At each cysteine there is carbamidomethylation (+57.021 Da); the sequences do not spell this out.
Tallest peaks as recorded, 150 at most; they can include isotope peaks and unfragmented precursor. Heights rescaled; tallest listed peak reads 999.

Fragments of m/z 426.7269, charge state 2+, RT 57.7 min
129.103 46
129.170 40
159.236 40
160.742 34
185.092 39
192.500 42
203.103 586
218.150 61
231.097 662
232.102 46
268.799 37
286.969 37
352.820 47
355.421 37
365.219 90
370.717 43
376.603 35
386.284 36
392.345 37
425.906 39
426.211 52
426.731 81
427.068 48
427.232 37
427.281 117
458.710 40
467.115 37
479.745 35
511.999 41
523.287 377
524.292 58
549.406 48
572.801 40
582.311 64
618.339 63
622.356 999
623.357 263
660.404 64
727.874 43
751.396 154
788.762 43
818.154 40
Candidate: TEVSAFAK
Assignment confidence: high
Precursor error: +0.4 ppm | Measured neutral mass: 851.439 Da
Interpreted peaks: 129.103 -> y1-18, 203.103 -> a2, 218.150 -> y2, 231.097 -> b2, 232.102 -> b2+i, 365.219 -> y3, 523.287 -> y5, 524.292 -> y5+i, 622.356 -> y6, 623.357 -> y6+i, 751.396 -> y7

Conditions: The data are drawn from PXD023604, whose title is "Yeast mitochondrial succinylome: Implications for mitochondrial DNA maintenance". Sample source (organism): Saccharomyces cerevisiae. The study maps lysine succinylation of proteins in purified mitochondria of Saccharomyces cerevisiae. Mitoplasts from wild type and an LSC1 deletion strain (succinyl-CoA ligase subunit) were analysed in biological triplicates, with anti-succinyllysine enrichment and a protein background aliquot. Conditions of this sample: material: mitochondria (mitoplasts); genotype: wild type; extract: anti-succinyllysine enrichment. The peptides result from digestion with trypsin. Fragmentation by HCD; spectra measured on LTQ Orbitrap Elite.